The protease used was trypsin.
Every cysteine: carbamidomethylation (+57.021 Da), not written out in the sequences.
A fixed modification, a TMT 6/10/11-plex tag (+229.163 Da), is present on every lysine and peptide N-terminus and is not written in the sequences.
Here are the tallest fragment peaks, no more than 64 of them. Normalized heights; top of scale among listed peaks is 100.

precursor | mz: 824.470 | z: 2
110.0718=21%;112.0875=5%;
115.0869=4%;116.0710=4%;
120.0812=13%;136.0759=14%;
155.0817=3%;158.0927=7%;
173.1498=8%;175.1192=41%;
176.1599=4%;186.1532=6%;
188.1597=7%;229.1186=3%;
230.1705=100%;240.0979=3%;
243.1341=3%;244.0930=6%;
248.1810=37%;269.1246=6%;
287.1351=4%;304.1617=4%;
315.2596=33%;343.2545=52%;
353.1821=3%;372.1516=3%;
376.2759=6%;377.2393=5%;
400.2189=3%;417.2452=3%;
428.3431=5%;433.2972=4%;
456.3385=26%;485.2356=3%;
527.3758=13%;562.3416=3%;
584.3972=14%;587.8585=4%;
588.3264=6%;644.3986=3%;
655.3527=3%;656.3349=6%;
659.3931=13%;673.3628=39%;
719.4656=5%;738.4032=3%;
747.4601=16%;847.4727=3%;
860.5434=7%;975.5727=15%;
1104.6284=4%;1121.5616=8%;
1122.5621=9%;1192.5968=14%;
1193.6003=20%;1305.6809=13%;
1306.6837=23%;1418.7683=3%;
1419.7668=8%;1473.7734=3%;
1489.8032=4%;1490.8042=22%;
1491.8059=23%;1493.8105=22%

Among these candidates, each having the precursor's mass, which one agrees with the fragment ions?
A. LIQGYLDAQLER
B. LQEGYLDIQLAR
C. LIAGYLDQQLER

Answer: C (LIAGYLDQQLER). b and y ions that find a matching peak: 8 for A, 3 for B and 14 for C.

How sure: 99%
Marked peaks: 112.0875 [Imm-R-NH3], 136.0759 [Imm-Y], 158.0927 [y1-NH3+], 175.1192 [y1+], 229.1186 [internal LD], 230.1705 [cleaved tag], 243.1341 [internal LE], 244.0930 [internal DQ], 287.1351 [y2-NH3+], 304.1617 [y2+], 315.2596 [a1+], 343.2545 [b1+], 372.1516 [internal DQQ], 400.2189 [y3-NH3+], 417.2452 [y3+], 428.3431 [a2+], 456.3385 [b2+], 485.2356 [internal LDQQ], 527.3758 [b3+], 584.3972 [b4+], 655.3527 [y5-H2O+], 656.3349 [y5-NH3+], 673.3628 [y5+], 719.4656 [a5+], 747.4601 [b5+], 860.5434 [b6+], 975.5727 [b7+], 1121.5616 [y9+], 1122.5621 [y9+ M+1], 1192.5968 [y10+], 1193.6003 [y10+ M+1], 1305.6809 [y11+]